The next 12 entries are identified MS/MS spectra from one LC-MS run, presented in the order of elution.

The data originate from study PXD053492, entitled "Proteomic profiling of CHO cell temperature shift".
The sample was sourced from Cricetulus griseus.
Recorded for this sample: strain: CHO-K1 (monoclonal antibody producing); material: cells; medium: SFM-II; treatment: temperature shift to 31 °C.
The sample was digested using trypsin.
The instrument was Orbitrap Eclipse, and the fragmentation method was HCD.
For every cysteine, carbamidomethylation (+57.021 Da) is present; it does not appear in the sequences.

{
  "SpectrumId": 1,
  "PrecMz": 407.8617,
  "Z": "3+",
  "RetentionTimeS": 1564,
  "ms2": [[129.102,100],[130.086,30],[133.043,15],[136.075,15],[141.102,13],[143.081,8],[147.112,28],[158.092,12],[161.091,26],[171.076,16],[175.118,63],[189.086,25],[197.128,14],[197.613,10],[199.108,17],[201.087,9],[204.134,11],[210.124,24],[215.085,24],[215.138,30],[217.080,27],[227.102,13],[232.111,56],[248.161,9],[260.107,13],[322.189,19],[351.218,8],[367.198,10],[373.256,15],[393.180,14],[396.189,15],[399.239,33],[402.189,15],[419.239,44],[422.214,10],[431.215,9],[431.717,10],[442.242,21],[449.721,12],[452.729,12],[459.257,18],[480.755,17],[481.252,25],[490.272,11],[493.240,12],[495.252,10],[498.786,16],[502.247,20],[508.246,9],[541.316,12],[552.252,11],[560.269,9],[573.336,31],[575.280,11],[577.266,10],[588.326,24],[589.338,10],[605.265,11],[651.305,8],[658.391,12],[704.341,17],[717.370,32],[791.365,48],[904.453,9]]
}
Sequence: TSEISEAHYGK (99%)
Modified residues: none
Calculated monoisotopic mass: 1220.5673 Da
Precursor mass error: -3.3 ppm
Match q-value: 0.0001
Order taken from the database: T1-S2, E6-H8
Identified fragments: y1-18 129.102, y1-17 130.086, immonium Y 136.075, y1 147.112, a2 161.091, b2-18 171.076, b2 189.086, y2 204.134, y3 367.198, y7^2+ 396.189, precursor-17^3+ 402.189, b4 431.215, y8^2+ 452.729, y9-18^2+ 508.246, y10-17^2+ 552.252, y6 704.341, y7 791.365, y8 904.453

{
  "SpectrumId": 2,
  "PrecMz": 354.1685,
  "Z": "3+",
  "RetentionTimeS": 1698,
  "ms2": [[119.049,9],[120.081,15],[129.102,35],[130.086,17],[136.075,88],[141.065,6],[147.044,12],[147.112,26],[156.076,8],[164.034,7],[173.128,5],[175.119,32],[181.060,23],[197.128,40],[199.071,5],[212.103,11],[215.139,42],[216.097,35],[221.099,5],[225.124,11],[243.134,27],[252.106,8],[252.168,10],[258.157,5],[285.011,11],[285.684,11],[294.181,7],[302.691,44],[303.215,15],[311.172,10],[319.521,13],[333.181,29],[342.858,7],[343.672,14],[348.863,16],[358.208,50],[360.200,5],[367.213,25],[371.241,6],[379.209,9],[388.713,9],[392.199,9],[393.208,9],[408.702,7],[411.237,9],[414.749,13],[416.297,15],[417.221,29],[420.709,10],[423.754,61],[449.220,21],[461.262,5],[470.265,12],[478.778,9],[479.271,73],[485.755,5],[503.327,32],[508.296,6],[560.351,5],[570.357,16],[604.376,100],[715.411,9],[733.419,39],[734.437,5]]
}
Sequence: YGGPNHIM(ox)R (90%)
Modified residues: oxidation on M8
Calculated monoisotopic mass: 1059.4920 Da
Precursor mass error: -7.8 ppm
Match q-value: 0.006
Order taken from the database: N5-M8
Identified fragments: immonium Y 136.075, y1 175.119, y2-64 258.157, y5^2+ 343.672, y6-64^2+ 360.200, y3-64 371.241, y7-64^2+ 388.713, y6^2+ 392.199, y8-64^2+ 417.221, y7^2+ 420.709, y8^2+ 449.220, y4-64 508.296
Further peaks fit a co-eluting peptide: SQLETSLKR, charge 3, m/z 354.53; its peaks: b2 216.097, y3 416.297, y4 503.327, y5 604.376, y6 733.419

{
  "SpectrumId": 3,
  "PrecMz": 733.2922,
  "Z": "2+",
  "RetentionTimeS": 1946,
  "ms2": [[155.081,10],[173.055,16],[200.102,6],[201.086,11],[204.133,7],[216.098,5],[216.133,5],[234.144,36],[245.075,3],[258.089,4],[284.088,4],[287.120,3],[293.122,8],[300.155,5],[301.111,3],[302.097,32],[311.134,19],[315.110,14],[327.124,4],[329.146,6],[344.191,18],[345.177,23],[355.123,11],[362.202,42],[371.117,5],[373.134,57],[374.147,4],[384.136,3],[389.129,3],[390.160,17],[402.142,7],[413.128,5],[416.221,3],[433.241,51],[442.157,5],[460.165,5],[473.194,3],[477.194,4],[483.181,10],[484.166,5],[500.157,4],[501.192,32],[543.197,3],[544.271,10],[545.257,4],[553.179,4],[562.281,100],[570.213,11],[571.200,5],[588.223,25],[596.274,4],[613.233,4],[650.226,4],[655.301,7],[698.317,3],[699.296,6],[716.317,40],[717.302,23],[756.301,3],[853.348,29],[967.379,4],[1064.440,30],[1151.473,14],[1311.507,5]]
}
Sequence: GPCSPNPCYNDGK (99%)
Modified residues: only the fixed ones
Calculated monoisotopic mass: 1464.5762 Da
Precursor mass error: -4.3 ppm
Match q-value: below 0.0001
Order taken from the database: G1-P2, C8-D11, G12-K13
Identified fragments: b2 155.081, y2 204.133, a3 287.120, b3 315.110, a4 374.147, b4-18 384.136, b4 402.142, b6 613.233, y6 756.301, y7 853.348, y8 967.379, y9 1064.440, y10 1151.473, y11 1311.507

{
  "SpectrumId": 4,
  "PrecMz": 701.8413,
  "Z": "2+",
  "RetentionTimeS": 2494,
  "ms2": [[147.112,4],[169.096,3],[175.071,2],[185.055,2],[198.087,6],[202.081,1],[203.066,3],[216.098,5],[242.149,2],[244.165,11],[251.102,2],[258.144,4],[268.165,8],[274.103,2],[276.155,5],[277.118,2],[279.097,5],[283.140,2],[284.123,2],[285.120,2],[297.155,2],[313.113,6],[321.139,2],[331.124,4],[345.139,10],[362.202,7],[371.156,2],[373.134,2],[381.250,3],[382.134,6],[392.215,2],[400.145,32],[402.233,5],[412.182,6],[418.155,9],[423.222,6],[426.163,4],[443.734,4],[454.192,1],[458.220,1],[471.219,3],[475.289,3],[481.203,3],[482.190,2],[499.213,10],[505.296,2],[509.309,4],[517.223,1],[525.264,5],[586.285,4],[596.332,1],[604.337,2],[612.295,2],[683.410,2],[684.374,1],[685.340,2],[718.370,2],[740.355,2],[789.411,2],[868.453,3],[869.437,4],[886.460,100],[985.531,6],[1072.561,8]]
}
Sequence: DSQSVPANEISQK (99%)
Modified residues: none
Calculated monoisotopic mass: 1401.6736 Da
Precursor mass error: -3.9 ppm
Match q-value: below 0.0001
Order taken from the database: D1-S2, N8-E9, S11-Q12
Identified fragments: y1 147.112, int(PA) 169.096, a2 175.071, b2-18 185.055, int(SQ-18) 198.087, b2 203.066, int(SQ) 216.098, y2-17 258.144, int(VPA) 268.165, int(PAN) 283.140, b3-18 313.113, b3 331.124, y3 362.202, b4-18 400.145, int(PANE) 412.182, b4 418.155, y8^2+ 443.734, int(EISQ) 458.220, y4 475.289, b5-18 499.213, b5 517.223, int(PANEI) 525.264, int(PANEIS) 612.295, y6 718.370, y7 789.411, y8-18 868.453, y8-17 869.437, y8 886.460, y9 985.531, y10 1072.561

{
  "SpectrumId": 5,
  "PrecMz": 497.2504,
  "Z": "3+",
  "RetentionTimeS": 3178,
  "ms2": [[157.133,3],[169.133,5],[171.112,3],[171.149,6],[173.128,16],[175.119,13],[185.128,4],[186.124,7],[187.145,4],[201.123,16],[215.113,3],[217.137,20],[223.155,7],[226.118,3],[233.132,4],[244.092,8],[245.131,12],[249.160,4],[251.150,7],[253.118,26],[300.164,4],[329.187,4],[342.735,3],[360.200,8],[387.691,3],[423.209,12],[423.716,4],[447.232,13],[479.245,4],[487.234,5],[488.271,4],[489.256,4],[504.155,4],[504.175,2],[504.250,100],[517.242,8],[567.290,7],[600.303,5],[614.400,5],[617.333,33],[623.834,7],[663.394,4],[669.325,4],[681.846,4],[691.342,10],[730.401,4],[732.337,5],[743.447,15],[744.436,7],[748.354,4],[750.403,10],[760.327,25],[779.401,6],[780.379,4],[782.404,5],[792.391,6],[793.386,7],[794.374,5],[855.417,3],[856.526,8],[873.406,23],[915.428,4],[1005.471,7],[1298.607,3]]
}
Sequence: GADIKDCLIGSGQR (99%)
Modified residues: only the fixed ones
Calculated monoisotopic mass: 1488.7355 Da
Precursor mass error: -4.1 ppm
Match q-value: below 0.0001
Order taken from the database: G1-D3, G12-Q13
Identified fragments: int(IG) 171.112, y1 175.119, y4-18^2+ 215.113, b3 244.092, y6-18^2+ 300.164, y3 360.200, y4 447.232, y5-17 487.234, y5 504.250, int(IKDC) 517.242, y10^2+ 567.290, b6 600.303, y6 617.333, y11^2+ 623.834, a7 732.337, b7 760.327, b8-18 855.417, b8 873.406, y9 1005.471, b13-17 1298.607

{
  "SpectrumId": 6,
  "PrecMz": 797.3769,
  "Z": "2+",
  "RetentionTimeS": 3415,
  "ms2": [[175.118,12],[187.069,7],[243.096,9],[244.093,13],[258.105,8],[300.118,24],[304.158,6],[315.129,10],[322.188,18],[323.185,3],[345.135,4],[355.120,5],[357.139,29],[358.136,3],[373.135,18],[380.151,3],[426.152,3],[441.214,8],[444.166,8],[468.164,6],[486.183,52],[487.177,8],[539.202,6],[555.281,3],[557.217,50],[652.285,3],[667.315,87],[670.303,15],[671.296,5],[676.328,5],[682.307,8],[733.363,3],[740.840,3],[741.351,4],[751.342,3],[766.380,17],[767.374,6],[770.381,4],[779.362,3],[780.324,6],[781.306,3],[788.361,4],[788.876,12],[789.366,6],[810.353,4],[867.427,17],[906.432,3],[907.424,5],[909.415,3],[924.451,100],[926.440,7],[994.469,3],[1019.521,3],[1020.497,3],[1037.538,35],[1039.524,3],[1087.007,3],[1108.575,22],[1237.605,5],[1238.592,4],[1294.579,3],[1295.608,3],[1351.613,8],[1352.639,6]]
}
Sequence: (ac)-AEGGEALGTVPEHER (99%)
Modified residues: acetylation on the N-terminus
Calculated monoisotopic mass: 1592.7431 Da
Precursor mass error: -2.4 ppm
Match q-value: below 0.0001
Order taken from the database: P11-E12
Identified fragments: y1 175.118, int(EG) 187.069, b2 243.096, int(EGG) 244.093, int(GEA) 258.105, b3 300.118, y2 304.158, int(GGEA) 315.129, b4 357.139, int(EGGE) 373.135, y3 441.214, b5-18 468.164, b5 486.183, b6-18 539.202, b6 557.217, b7-18 652.285, y5 667.315, b7 670.303, y13^2+ 676.328, y14^2+ 740.840, y6 766.380, precursor-18^2+ 788.361, precursor-17^2+ 788.876, b9-18 810.353, y7 867.427, y8-18 906.432, y8-17 907.424, b10-18 909.415, y8 924.451, y9-18 1019.521, y9-17 1020.497, y9 1037.538, y10 1108.575, y11 1237.605

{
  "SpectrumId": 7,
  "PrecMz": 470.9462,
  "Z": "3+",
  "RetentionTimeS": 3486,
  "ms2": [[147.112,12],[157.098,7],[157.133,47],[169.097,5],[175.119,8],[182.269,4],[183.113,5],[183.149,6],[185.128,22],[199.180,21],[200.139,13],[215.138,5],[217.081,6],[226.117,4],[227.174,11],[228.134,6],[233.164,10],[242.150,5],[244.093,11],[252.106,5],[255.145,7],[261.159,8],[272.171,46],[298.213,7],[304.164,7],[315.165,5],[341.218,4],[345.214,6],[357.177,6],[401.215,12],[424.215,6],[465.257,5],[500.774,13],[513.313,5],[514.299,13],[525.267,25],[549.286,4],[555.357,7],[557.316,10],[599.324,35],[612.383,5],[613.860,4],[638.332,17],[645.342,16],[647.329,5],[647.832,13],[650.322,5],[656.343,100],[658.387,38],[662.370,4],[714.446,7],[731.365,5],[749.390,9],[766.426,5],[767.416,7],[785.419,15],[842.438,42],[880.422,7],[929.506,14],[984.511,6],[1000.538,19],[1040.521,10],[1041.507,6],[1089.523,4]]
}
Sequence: ALLLAGDVPQTGKK (90%)
Modified residues: none
Calculated monoisotopic mass: 1409.8242 Da
Precursor mass error: -5.3 ppm
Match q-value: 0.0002
Order taken from the database: A1-L2, G6-V8, P9-K13
Identified fragments: y1 147.112, a2 157.133, b2 185.128, int(LAG) 242.150, int(AGD) 244.093, b3 298.213, int(LAGD) 357.177, y9^2+ 465.257, y10^2+ 500.774, y11^2+ 557.316, y12^2+ 613.860, y6 658.387, y9 929.506, y10 1000.538
Further peaks fit a co-eluting peptide: VNGRPLEMIEPR, charge 3, m/z 470.92; its peaks: y1 175.119, y2 272.171, y3 401.215, y4 514.299, y5 645.342, y8 984.511

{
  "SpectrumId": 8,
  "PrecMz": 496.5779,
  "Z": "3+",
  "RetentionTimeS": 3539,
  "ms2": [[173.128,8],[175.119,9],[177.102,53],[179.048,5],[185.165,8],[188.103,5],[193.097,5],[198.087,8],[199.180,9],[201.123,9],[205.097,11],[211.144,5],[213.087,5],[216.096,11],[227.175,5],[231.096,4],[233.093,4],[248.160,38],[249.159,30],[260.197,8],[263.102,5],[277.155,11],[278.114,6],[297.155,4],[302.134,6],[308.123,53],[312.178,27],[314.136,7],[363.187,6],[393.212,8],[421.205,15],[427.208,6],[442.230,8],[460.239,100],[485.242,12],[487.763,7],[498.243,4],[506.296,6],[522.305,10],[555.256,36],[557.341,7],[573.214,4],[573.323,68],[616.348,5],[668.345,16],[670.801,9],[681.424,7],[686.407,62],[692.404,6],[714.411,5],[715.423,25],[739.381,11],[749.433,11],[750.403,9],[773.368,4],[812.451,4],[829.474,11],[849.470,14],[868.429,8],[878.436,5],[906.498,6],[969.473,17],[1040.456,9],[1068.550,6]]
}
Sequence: GFNTVTEAIGADHR (99%)
Modified residues: none
Calculated monoisotopic mass: 1486.7165 Da
Precursor mass error: -3.1 ppm
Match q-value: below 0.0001
Order taken from the database: G1-F2, N3-T4
Identified fragments: y1 175.119, a2 177.102, b2 205.097, int(TEA) 302.134, y2 312.178, y3 427.208, y9^2+ 485.242, y4 498.243, y5 555.256, y6 668.345, y7 739.381, y8 868.429, y9 969.473, y10 1068.550
Further peaks fit a co-eluting peptide: SGYLLPDTK, charge 2, m/z 497.26; its peaks: y2 248.160, b3 308.123, y3 363.187, b4 421.205, y4 460.239, y5 573.323, y6 686.407, y7 849.470, y8 906.498

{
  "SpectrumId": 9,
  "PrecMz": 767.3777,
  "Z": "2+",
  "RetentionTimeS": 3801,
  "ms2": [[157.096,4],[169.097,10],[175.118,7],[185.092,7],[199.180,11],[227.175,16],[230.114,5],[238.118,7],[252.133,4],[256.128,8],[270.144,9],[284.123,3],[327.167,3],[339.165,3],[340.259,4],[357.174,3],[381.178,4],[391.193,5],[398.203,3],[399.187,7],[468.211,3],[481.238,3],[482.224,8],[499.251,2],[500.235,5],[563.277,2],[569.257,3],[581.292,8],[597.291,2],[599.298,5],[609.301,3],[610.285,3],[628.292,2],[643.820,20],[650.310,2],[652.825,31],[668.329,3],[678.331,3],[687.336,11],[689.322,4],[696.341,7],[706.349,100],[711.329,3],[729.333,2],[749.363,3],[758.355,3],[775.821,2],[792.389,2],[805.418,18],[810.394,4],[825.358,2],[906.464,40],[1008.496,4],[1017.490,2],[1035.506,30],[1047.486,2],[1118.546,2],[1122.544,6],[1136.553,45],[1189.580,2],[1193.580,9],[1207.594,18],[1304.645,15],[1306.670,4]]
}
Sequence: AASPATETVPAFSER (99%)
Modified residues: none
Calculated monoisotopic mass: 1532.7471 Da
Precursor mass error: -4.1 ppm
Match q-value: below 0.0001
Order taken from the database: A11-F12, S13-E14
Identified fragments: int(SP-28) 157.096, int(PA) 169.097, y1 175.118, int(SP) 185.092, b3 230.114, int(ASP-18) 238.118, int(PAT-18) 252.133, int(ASP) 256.128, int(PAT) 270.144, b4 327.167, int(SPAT) 357.174, y3 391.193, b5 398.203, int(PATE) 399.187, b6-18 481.238, b6 499.251, int(PATET) 500.235, int(PATETV) 599.298, y5 609.301, b7-18 610.285, b7 628.292, y12-18^2+ 643.820, y12^2+ 652.825, y13-18^2+ 687.336, y6-17 689.322, y13^2+ 696.341, y6 706.349, b8-18 711.329, b8 729.333, y7 805.418, b9-18 810.394, y8 906.464, y9-18 1017.490, y9 1035.506, y10-18 1118.546, y10 1136.553, y11-18 1189.580, y11 1207.594, y12 1304.645

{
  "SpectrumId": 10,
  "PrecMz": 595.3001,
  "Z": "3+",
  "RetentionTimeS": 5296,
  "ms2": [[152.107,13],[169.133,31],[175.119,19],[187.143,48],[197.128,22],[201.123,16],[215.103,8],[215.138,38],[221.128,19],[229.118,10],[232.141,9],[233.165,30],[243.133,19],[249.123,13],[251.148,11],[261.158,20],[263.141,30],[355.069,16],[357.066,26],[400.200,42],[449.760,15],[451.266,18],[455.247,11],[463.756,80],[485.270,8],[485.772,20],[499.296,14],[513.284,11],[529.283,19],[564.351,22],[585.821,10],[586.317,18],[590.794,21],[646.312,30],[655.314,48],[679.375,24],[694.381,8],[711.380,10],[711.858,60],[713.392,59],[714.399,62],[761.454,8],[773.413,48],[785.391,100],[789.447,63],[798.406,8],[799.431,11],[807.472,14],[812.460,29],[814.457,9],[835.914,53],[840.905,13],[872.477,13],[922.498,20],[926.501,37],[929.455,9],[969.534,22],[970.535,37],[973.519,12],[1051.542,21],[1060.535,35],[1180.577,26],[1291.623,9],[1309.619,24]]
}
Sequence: LTFLEEEDKDLYIR (90%)
Modified residues: none
Calculated monoisotopic mass: 1782.9040 Da
Precursor mass error: -14.3 ppm
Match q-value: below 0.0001
Order taken from the database: Y12-I13
Identified fragments: y1 175.119, a2 187.143, b2-18 197.128, int(DL-28) 201.123, b2 215.138, int(TF-28) 221.128, int(DL) 229.118, int(FL-28) 233.165, int(LE) 243.133, int(TF) 249.123, int(FL) 261.158, y3 451.266, y4 564.351, b5-18 586.317, y9^2+ 590.794, y10-18^2+ 646.312, y10^2+ 655.314, y5 679.375, y11^2+ 711.858, y12^2+ 785.391, y6 807.472, y13^2+ 835.914, y7 922.498, y8 1051.542, y9 1180.577, y10-18 1291.623, y10 1309.619
Further peaks fit a co-eluting peptide: RTGAIVDVPVGEELLGR, charge 3, m/z 594.33; its peaks: y2 232.141, b5 499.296, b7 713.392, y7 773.413, b8 812.460, y8 872.477, y9 969.534

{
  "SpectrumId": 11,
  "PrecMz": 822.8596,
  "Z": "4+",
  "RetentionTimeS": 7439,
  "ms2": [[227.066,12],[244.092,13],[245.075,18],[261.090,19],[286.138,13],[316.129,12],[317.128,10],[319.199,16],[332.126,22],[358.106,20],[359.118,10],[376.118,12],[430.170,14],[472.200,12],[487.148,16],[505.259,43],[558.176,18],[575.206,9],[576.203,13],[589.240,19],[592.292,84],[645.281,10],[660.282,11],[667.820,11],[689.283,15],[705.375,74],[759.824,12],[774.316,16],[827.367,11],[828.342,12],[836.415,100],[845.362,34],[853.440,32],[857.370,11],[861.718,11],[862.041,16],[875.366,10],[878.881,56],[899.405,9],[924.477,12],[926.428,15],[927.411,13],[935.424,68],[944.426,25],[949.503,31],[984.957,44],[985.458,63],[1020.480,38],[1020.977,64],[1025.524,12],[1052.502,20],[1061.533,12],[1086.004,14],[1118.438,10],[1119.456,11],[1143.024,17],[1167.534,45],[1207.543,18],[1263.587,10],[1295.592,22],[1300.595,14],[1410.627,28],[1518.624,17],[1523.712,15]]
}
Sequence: EDMEALWENMAVIDCFASDHAPHTLEEK (99%)
Modified residues: only the fixed ones
Calculated monoisotopic mass: 3287.4210 Da
Precursor mass error: -3.5 ppm
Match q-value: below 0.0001
Order taken from the database: E1-D2, E4-A5, D14-F16, S18-D19, P22-K28
Identified fragments: b2-18 227.066, int(EN) 244.092, b2 245.075, int(ME) 261.090, int(WE) 316.129, int(NMA) 317.128, int(MEA) 332.126, b3-18 358.106, b3 376.118, int(WEN) 430.170, b4-18 487.148, b5-18 558.176, b5 576.203, y12^2+ 667.820, b6 689.283, y7-17 836.415, y7 853.440, b7 875.366, y15^2+ 878.881, y8 924.477, y16-18^2+ 926.428, y16^2+ 935.424, y17^2+ 984.957, y17^2+ isotope 985.458, y18^2+ 1020.480, y18^2+ isotope 1020.977, y9 1061.533, y19^2+ 1086.004, b9 1118.438, y20^2+ 1143.024, y21^2+ 1207.543, y11 1263.587, y22^2+ 1300.595

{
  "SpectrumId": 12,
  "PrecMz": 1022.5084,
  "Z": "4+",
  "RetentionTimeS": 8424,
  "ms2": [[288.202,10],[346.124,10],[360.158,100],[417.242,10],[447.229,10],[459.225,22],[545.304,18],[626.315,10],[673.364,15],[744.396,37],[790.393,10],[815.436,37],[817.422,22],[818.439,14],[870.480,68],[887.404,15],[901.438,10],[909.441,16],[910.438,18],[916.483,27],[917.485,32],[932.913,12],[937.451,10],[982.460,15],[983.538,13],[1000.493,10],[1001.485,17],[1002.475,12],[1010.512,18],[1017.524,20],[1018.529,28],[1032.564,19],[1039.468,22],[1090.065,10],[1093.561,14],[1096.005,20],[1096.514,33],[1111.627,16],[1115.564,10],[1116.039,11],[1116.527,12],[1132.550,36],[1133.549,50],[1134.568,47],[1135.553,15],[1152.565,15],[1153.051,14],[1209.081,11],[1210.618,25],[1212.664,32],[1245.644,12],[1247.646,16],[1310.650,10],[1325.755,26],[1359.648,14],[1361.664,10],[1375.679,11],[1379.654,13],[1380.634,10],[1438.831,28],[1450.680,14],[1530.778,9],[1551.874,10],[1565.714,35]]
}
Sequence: DMLVPTALWSGDHDWLADPSDVNILLTQIPNLVYHK (90%)
Modified residues: none
Calculated monoisotopic mass: 4086.0561 Da
Precursor mass error: -12.6 ppm
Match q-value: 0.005
Order taken from the database: D1-L3, P5-W9, S10-D18, P19-I24, Q28-I29, P30-V33, Y34-K36
Identified fragments: b3 360.158, y3 447.229, b4 459.225, int(PSDVNI) 626.315, y7 870.480, b16-18^2+ 910.438, y18^2+ 1032.564, y9 1111.627, y10 1212.664, y11 1325.755, y12 1438.831, y27^2+ 1530.778